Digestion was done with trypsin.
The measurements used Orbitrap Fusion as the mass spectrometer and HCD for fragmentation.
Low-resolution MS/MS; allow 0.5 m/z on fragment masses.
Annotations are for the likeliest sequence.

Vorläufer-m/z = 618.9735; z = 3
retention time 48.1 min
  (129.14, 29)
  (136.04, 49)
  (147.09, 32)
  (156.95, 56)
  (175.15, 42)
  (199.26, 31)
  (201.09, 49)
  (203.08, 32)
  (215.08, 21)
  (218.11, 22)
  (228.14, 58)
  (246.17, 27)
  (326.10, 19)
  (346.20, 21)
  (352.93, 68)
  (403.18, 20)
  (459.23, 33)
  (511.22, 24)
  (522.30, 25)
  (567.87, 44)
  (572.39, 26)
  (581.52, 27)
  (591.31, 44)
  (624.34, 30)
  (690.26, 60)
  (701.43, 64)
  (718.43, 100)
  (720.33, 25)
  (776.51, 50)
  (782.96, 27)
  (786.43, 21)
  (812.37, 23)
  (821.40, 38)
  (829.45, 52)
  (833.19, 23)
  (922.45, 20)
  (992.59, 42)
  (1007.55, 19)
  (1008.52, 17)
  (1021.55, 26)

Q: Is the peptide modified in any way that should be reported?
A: No reportable modification.

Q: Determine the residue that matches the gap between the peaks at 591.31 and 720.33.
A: Difference 129.02, in line with glutamate (E) (residue mass 129.04).

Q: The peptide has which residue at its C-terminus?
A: R (arginine).

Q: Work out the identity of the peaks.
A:
175.15	y1
201.09	b4²⁺
215.08	b2
403.18	y3
591.31	y5
720.33	y6
786.43	b8
812.37	y15-NH3²⁺ or y15-H2O²⁺
821.40	y7
922.45	y8

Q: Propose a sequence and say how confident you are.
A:
1) VDGKTGDIFTTETSIDR [secure]

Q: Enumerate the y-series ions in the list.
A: y1, y3, y5, y6, y7 and y8.

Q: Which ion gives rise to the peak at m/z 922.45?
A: m/z 922.45 is y8: the last 8 residues (TTETSIDR), charge 1+.

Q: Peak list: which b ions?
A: b2, b4 and b8.

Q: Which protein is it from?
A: Protocadherin 1 (Pcdh1, Q8CFX3), residues 79 to 95.